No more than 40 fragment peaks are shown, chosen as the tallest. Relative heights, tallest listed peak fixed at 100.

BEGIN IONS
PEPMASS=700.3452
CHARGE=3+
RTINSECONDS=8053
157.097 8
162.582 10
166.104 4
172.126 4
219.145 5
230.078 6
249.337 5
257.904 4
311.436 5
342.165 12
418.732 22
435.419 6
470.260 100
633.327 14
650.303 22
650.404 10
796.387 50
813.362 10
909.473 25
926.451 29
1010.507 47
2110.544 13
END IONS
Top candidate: SPPSLTDDLYTLYYPPEK (0.90)
Modifications: none | Formula: C98H143N19O32 | Calculated monoisotopic mass: 2098.0147 Da | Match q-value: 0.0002 | Observed mass: 2098.014 Da
Explained peaks: 157.097 a2; 470.260 y4; 633.327 y5; 796.387 y6; 813.362 b8; 909.473 y7; 926.451 b9; 1010.507 y8

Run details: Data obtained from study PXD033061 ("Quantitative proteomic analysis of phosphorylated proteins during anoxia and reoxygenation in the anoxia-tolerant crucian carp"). The analysed material came from Carassius carassius. Sample details: material: brain; extract: phosphopeptides (TiO2 enrichment). Proteolysis: trypsin. MS instrument: Q Exactive.